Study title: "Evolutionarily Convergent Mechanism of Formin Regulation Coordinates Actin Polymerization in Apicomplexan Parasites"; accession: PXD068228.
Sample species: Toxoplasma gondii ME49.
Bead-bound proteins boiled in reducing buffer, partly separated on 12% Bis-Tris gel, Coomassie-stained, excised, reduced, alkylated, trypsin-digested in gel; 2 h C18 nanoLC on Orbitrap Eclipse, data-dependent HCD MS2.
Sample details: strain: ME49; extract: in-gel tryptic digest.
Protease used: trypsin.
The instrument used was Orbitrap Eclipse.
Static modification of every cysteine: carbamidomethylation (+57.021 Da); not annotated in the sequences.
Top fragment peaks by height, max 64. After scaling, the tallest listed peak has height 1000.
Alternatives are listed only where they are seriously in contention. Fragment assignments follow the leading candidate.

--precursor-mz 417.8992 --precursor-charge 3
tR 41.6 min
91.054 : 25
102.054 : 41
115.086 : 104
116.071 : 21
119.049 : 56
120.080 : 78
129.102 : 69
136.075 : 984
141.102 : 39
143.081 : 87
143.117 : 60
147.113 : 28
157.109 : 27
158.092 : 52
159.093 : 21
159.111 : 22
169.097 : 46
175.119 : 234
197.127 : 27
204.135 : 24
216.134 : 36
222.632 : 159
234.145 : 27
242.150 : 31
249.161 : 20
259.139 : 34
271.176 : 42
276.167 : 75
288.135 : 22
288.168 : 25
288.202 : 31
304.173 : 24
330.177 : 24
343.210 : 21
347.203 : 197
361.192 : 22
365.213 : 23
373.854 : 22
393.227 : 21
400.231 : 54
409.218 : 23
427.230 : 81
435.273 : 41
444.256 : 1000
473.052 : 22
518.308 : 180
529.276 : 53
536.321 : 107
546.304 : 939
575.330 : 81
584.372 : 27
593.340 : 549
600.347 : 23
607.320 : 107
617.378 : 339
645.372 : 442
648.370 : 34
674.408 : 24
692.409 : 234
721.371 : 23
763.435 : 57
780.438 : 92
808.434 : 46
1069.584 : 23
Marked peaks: 175.119 is y1 | 276.167 is y2 | 347.203 is y3 | 444.256 is y4 | 222.632 is y4^2 | 607.320 is y5 | 304.173 is b2 | 546.304 is b4 | 645.372 is b5 | 808.434 is b6 | 157.109 is y1-H2O | 158.092 is y1-NH3 | 259.139 is y2-NH3 | 330.177 is y3-NH3 | 427.230 is y4-NH3 | 409.218 is y7-H2O^2 | 400.231 is b3-NH3 | 529.276 is b4-NH3 | 518.308 is a4 | 617.378 is a5 | 780.438 is a6 | 141.102 is int. PA-CO | 169.097 is int. PA | 102.054 is Imm-E | 120.080 is Imm-F | 136.075 is Imm-Y
Top candidate: RFIEVYPATR
Conf.: 99%
Chemical formula: C58H90N16O15
Calculated monoisotopic mass: 1250.6772 Da
Backbone bonds with an ion: 7 of 9
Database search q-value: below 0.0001
Protein's organism: Toxoplasma gondii
Order not fixed by the main ion series: R1-F2, I3-E4
Likely interfering peptide: AAVGTFLR, 2+, precursor 417.75. Ions: 143.081 is b2 | 242.150 is b3 | 288.202 is y2 | 435.273 is y3 | 536.321 is y4 | 593.340 is y5 | 692.409 is y6